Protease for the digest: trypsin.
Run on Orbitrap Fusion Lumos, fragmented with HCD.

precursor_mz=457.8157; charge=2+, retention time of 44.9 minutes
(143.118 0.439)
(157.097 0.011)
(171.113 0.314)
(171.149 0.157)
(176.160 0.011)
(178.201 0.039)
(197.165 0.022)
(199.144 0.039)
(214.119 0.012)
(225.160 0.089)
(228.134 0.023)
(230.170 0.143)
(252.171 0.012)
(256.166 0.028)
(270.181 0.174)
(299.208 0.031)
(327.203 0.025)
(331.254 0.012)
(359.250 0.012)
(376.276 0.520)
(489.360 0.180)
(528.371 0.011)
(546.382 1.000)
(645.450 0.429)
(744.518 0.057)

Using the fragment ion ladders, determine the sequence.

Precursor: m/z 457.8157; charge: 2+; neutral mass: 913.617 Da.

Reading from the C-terminal end, the y series starts at water plus a proton (19.018):
y1 376.276: +357.258 = K(+229.16)
y2 489.360: +113.084 = L/I
y3 546.382: +57.022 = G
y4 645.450: +99.068 = V
y5 744.518: +99.068 = V
What remains between the final y ion and the whole peptide (MH+)? 170.11 = perhaps A + V, or G + L/I (order unknown)

Reading the b ions from the N-terminus, with a proton (1.007) as the start:
b2 171.113: +170.106 = perhaps A + V, or G + L/I (order unknown)
b3 270.181: +99.068 = V

That gives {170.106}VVGLK[TMT6plex]; these steps do not settle the rest. Each L may be isoleucine.

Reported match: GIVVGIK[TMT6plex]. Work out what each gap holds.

170.106: GI, 170.106 by calculation
Calculated mass 913.616 Da; observed 913.617 Da.

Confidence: high
Marked peaks:
| m/z | ion |
|---|---|
| 546.382 | y3 |
| 376.276 | y1 |
| 143.118 | a2 |
| 645.450 | y4 |
| 171.113 | b2 |
| 489.360 | y2 |
| 270.181 | b3 |
| 171.149 | int(VV-CO) |
| 230.170 | tag ion |
| 744.518 | y5 |
| 199.144 | int(VV) |
| 256.166 | int(VVG) |
| 359.250 | y1-NH3 |
| 252.171 | b3-H2O |
| 528.371 | y3-H2O |
| 157.097 | int(VG) |